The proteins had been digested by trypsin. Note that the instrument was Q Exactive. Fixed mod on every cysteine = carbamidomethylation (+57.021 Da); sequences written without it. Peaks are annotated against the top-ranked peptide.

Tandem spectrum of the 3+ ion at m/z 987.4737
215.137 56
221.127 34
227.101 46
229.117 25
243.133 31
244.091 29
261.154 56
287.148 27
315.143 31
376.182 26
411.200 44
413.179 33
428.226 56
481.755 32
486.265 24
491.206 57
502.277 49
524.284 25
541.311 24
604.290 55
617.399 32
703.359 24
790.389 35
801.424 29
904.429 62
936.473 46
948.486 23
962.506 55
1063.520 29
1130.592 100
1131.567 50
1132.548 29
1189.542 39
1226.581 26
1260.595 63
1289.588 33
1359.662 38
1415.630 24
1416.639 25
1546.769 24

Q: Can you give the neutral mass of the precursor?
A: Applying (m/z − 1.00728) × 3 yields 2959.399 Da.

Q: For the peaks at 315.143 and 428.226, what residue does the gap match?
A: Observed 113.083, residue mass 113.084, matched to leucine or isoleucine (L/I).

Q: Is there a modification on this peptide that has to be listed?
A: None to report.

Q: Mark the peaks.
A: 261.154 is y2+; 376.182 is y3+; 491.206 is y4+; 604.290 is y5+; 703.359 is y6+; 790.389 is y7+; 904.429 is y8+; 1131.567 is y10+; 1260.595 is y11+; 1359.662 is y12+; 315.143 is b2+; 428.226 is b3+; 541.311 is b4+; 1189.542 is b10+; 1415.630 is b12+; 411.200 is b3-NH3+; 524.284 is b4-NH3+; 287.148 is a2+; 227.101 is PE internal; 229.117 is VE internal; 244.091 is EN internal; 413.179 is PEW internal; 1416.639 is b12+ isotope

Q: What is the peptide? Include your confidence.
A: QWIIFDGDVDPEWVENLNSVLDDNK (0.99)

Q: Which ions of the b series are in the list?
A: b2, b3, b4, b10 and b12.